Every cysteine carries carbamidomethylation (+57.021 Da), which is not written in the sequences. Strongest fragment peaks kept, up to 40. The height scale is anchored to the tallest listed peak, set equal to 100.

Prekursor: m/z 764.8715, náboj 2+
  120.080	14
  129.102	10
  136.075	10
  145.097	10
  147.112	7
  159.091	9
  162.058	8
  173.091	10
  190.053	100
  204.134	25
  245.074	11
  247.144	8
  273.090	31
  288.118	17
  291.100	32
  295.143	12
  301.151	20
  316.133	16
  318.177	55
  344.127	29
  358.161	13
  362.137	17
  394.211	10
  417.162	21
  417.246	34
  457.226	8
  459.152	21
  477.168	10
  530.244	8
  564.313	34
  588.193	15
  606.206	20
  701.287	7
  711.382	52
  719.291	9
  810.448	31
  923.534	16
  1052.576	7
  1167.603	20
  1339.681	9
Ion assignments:
y1 +K	147.11
y2 +G	204.13
y3 +N	318.18
y4 +V	417.25
y5 +F	564.31
y6 +F	711.38
y7 +V	810.45
y8 +L	923.53
y9 +E	1052.58
y10 +D	1167.60
y12 +TA	1339.68
b1 +(ac)-M(ox)	190.05
b2 +T	291.10
b3 +A	362.14
b4 +D	477.17
b5 +E	606.21
b6 +L	719.29
y1-H2O	129.10
y3-NH3	301.15
b2-H2O	273.09
b3-H2O	344.13
b4-H2O	459.15
b5-H2O	588.19
a1	162.06
internal-TA-CO	145.10
internal-TA	173.09
internal-DE	245.07
internal-VF	247.14
internal-TAD	288.12
internal-FF	295.14
internal-DEL	358.16
internal-VFF	394.21
internal-TADE	417.16
internal-DELV	457.23
F immonium	120.08
Possible peptides:
* (ac)-M(ox)TADELVFFVNGK | near certain
PTMs: acetylation on the N-terminus and oxidation on M1
Monoisotopic mass: 1527.7279 Da
Error: +0.3 ppm
Explained intensity: 94%
Cleavages seen: 12 of 12
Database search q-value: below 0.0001
Residues whose order the peaks leave open: none

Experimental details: Enzymatic digestion was performed using trypsin. For these measurements the instrument was Orbitrap Exploris 480.